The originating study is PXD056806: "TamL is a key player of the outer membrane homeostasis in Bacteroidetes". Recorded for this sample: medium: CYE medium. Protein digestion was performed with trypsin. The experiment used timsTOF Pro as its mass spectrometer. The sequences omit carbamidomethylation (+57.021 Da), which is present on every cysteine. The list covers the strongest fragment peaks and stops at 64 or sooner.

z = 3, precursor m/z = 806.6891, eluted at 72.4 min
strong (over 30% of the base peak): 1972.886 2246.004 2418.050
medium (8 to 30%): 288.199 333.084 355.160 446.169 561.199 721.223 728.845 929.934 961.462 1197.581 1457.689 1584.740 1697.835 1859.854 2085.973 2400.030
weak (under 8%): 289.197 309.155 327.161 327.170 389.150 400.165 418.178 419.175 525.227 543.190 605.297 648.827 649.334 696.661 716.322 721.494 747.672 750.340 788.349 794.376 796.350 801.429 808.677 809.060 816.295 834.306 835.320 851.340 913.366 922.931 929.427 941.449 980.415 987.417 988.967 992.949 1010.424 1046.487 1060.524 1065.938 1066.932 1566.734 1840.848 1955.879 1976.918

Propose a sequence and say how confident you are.
GDCIDCLQCVHVCPMGIDIR
ID confidence: very high, 99%

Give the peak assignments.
[(288.199, "y_2"), (333.084, "b_3"), (389.150, "internal-DCI"), (418.178, "a_4"), (446.169, "b_4"), (543.190, "b_5-18"), (561.199, "b_5"), (648.827, "y_11^2"), (721.223, "b_6"), (728.845, "y_12^2"), (801.429, "y_7"), (816.295, "b_7-18"), (834.306, "b_7"), (929.427, "y_15^2"), (961.462, "y_8"), (1060.524, "y_9"), (1065.938, "b_18^2"), (1197.581, "y_10"), (1566.734, "y_13-18"), (1584.740, "y_13"), (1697.835, "y_14"), (1840.848, "y_15-17"), (1955.879, "y_16-17"), (1972.886, "y_16"), (2085.973, "y_17"), (2246.004, "y_18"), (2418.050, "precursor")]

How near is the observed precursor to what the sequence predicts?
Theory gives m/z 806.6879; the error is then +1.5 ppm.

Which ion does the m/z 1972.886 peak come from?
At m/z 1972.886: y_16, corresponding to the last 16 residues (DCLQCVHVCPMGIDIR), charge 1+.

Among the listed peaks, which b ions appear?
b3, b4, b5, b6, b7 and b18.